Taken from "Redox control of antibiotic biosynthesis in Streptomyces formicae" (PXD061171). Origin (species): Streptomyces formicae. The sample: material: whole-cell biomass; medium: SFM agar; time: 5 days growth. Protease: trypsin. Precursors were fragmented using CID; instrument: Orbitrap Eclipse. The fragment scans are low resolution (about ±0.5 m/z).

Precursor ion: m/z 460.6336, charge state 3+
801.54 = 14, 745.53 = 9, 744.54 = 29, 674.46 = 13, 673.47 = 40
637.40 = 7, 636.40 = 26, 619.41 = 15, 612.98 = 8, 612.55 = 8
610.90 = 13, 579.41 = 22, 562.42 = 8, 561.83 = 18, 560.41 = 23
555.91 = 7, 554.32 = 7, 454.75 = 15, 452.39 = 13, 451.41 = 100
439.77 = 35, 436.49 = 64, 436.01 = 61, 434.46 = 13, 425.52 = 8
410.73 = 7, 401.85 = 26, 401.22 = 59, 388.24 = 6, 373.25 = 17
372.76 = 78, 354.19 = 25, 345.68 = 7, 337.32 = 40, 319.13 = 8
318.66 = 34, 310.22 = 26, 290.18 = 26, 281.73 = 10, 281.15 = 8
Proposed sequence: (tmtpro)-ALALAGQK(tmtpro), 0.99
Formula: C50[13C]14H112N12[15N]4O16
Mass error: -0.3 ppm
Matched intensity: 63%
Backbone bonds with an ion: 5 of 7
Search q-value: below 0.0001
Measured neutral mass: 1378.879 Da
Interpreted peaks: y2++ = 290.18; y3++ = 318.66; b4++ = 337.32; y4++ = 354.19; b5++ = 372.76; b6++ = 401.22; y5++ = 410.73; y1 = 451.41; y1 iso1 = 452.39; parent-H2O+++ = 454.75; b3 = 560.41; y2-NH3 = 562.42; y2 = 579.41; y3-NH3 = 619.41; y3 = 636.40; y3 iso1 = 637.40; b4 = 673.47; b4 iso1 = 674.46; b5 = 744.54; b5 iso1 = 745.53; b6 = 801.54